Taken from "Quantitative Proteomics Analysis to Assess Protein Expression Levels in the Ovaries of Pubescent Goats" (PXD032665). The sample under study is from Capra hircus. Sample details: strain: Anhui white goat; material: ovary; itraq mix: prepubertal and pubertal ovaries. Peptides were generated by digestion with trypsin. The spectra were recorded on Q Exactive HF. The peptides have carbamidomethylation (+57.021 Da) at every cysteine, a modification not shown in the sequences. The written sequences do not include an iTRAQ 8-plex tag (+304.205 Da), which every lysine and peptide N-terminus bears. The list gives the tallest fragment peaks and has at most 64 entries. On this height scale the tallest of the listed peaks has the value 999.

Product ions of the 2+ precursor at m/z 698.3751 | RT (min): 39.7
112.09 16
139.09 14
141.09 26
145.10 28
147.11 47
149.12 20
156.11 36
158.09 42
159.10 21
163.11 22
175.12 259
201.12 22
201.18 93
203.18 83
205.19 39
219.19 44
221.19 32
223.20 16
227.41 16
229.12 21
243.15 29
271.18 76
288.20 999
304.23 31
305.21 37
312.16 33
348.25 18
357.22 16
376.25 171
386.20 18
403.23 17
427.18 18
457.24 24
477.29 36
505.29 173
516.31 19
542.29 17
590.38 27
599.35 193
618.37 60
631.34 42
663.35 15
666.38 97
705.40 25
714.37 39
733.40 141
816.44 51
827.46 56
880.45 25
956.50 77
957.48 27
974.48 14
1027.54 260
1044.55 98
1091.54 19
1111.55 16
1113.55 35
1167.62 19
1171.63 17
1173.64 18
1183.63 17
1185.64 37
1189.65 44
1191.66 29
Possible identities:
1. AEIDM[Oxidation]LDIR	99%
Modifications: oxidation on M5; Formula: C52[13C]7H102N15[15N]O20S; Monoisotopic mass: 1394.7382 Da; Error: -1.8 ppm; Bonds covered: 8 of 8; Precursor neutral mass: 1394.736 Da; Residues the ladder does not order: none
Labelled peaks: {"112.09": "immonium R-NH3", "158.09": "y1-NH3+", "175.12": "y1+", "201.12": "int. ID-CO", "229.12": "int. ID", "271.18": "y2-NH3+", "288.20": "y2+", "348.25": "a1+", "376.25": "b1+", "386.20": "y3-NH3+", "403.23": "y3+", "477.29": "a2+", "505.29": "b2+", "516.31": "y4+", "590.38": "a3+", "599.35": "y5-CH4SO+", "618.37": "b3+", "663.35": "y5+", "666.38": "precursor-CH4SO++", "705.40": "a4+", "714.37": "y6-CH4SO+", "733.40": "b4+", "816.44": "b5-CH4SO+", "827.46": "y7-CH4SO+", "880.45": "b5+", "956.50": "y8-CH4SO+", "1044.55": "b7-CH4SO+"}